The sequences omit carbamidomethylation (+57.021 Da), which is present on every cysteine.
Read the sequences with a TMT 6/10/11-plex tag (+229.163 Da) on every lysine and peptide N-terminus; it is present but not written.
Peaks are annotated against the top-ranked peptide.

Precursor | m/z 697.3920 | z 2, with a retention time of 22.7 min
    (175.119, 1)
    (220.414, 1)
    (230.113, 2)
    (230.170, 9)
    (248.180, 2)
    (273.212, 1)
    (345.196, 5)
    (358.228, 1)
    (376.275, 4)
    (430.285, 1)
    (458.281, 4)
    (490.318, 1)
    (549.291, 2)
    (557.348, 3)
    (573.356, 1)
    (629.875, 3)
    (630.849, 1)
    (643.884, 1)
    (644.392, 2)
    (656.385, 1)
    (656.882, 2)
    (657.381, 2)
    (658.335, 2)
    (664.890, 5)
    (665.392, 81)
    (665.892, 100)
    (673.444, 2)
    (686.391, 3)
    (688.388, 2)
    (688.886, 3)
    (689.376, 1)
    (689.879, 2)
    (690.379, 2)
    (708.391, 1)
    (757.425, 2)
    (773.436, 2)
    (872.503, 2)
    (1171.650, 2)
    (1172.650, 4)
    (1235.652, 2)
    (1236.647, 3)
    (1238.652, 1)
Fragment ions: 376.275 (y1), 490.318 (y2), 708.391 (y4), 345.196 (b1), 458.281 (b2), 557.348 (b3), 686.391 (b4), 757.425 (b5), 573.356 (y3-CH4SO), 644.392 (y4-CH4SO), 690.379 (y4-H2O), 773.436 (y5-CH4SO), 872.503 (y6-CH4SO), 430.285 (a2), 665.392 (prec-CH4SO++), 688.388 (prec-H2O++), 230.170 (intact tag), 665.892 (prec-CH4SO++ iso1), 688.886 (prec-H2O++ iso1)
Likeliest peptide: DIVEAM(+15.99)NK, 0.90
Mods: oxidation on M6
Molecular formula: C54[13C]8H106N12[15N]2O19S
Calculated mass: 1392.7688 Da
Precursor error: +0.4 ppm
Intensity explained: 84%
Bond coverage: 7 of 7
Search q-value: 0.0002
Organism: Oceanidesulfovibrio marinus
Precursor neutral mass: 1392.769 Da

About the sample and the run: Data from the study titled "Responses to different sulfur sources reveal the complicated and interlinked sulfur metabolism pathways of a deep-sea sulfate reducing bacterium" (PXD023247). Organism of origin: Oceanidesulfovibrio marinus. Proteolysis: trypsin. The fragmentation method was HCD, and the measurements were made on Q Exactive Plus.